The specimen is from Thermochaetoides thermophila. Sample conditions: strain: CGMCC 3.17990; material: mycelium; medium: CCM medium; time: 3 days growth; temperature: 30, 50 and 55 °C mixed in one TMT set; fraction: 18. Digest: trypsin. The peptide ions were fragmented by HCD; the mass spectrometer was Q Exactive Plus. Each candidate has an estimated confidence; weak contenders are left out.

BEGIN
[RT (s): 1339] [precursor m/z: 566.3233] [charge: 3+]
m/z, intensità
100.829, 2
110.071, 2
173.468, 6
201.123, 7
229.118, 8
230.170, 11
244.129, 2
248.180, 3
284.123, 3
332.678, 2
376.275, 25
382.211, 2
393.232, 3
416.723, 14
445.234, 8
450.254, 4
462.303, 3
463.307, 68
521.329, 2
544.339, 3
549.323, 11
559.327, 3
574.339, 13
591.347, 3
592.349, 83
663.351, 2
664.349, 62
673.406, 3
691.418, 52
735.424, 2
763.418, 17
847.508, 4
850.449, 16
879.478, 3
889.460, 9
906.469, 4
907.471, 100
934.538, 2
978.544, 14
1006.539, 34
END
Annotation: 376.275 = y1 | 463.307 = y2 | 592.349 = y3 | 691.418 = y4 | 847.508 = y6 | 934.538 = y7 | 393.232 = b1 | 450.254 = b2 | 549.323 = b3 | 664.349 = b4 | 763.418 = b5 | 850.449 = b6 | 907.471 = b7 | 1006.539 = b8 | 574.339 = y3-H2O | 673.406 = y4-H2O | 889.460 = b7-H2O | 521.329 = a3 | 735.424 = a5 | 879.478 = a7 | 978.544 = a8 | 201.123 = int VE-CO | 229.118 = int VE | 244.129 = int VSG | 230.170 = intact tag
Peptide candidates:
* [TMT6plex]-YGVDVSGVVESK[TMT6plex] - confident, 99%
Modified residues: a TMT 6/10/11-plex tag on the N-terminus and a TMT 6/10/11-plex tag on K12
Elemental formula: C70[13C]8H127N15[15N]2O24
Bonds covered: 11 of 11
Taxon: Chaetomium thermophilum
Observed mass: 1695.948 Da